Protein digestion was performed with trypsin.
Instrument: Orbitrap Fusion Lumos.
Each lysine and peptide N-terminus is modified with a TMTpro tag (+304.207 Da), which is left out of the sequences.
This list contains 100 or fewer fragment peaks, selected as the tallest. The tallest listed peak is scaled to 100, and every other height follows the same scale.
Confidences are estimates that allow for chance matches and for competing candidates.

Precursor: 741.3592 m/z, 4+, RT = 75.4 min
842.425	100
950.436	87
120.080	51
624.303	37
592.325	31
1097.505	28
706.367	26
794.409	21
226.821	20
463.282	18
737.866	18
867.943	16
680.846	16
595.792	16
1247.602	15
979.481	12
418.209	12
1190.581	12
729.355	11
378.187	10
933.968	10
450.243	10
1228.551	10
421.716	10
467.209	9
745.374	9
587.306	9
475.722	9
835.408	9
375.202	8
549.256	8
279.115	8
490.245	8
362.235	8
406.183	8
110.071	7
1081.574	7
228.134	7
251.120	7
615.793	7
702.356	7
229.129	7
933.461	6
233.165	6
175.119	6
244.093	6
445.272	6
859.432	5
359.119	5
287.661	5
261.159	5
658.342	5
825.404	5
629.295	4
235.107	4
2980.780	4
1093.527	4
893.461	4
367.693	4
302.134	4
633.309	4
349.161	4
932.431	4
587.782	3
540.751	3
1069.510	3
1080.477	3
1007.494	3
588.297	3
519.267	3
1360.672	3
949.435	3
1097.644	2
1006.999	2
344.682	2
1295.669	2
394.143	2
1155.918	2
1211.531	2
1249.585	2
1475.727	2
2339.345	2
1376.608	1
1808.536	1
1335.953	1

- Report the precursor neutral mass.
  It comes to 2961.408 Da, via (m/z − 1.00728) × 4.

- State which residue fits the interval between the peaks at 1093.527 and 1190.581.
  The match is proline (P): gap 97.054, residue mass 97.053.

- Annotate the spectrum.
  175.12 [y_1 +R] | 450.24 [y_4 +GAF] | 587.31 [y_5 +H] | 658.34 [y_6 +A] | 745.37 [y_7 +S] | 842.43 [y_8 +P] | 421.72 [y_8^2] | 979.48 [y_9 +H] | 490.25 [y_9^2] | 1093.53 [y_10 +N] | 1190.58 [y_11 +P] | 595.79 [y_11^2] | 1247.60 [y_12 +G] | 624.30 [y_12^2] | 1360.67 [y_13 +L] | 680.85 [y_13^2] | 737.87 [y_14^2 +N] | 794.41 [y_15^2 +L] | 867.94 [y_16^2 +F] | 933.46 [y_17^2 +M] | 1007.00 [y_18^2 +F] | 362.24 [b_1 +G] | 463.28 [b_2 +T] | 592.33 [b_3 +E] | 706.37 [b_4 +N] | 835.41 [b_5 +E] | 950.44 [b_6 +D] | 1097.51 [b_7 +F] | 1228.55 [b_8 +M] | 825.40 [y_8-NH3] | 615.79 [y_12-NH3^2] | 729.36 [y_14-NH3^2] | 859.43 [y_16-NH3^2] | 445.27 [b_2-H2O] | 932.43 [b_6-H2O] | 1080.48 [b_7-NH3] | 1069.51 [a_7] | 228.13 [int(LN)] | 233.17 [int(FL-CO)] | 244.09 [int(EN)] | 251.12 [int(FM-CO)] | 261.16 [int(FL)] | 279.12 [int(FM)] | 349.16 [int(PNH)] | 359.12 [int(NED)] | 375.20 [int(FLN)] | 394.14 [int(DFM)] | 406.18 [int(GPNH)] | 110.07 [imm H] | 120.08 [imm F] | 933.97 [y_17^2 isotope] | 1007.49 [y_18^2 isotope]

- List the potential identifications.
  GTENEDFMFLNLGPNHPSAHGAFR, 99%

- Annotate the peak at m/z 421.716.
  Assignment for m/z 421.716: y_8^2, i.e. the last 8 residues (PSAHGAFR), charge 2+.

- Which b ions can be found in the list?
  b1, b2, b3, b4, b5, b6, b7 and b8.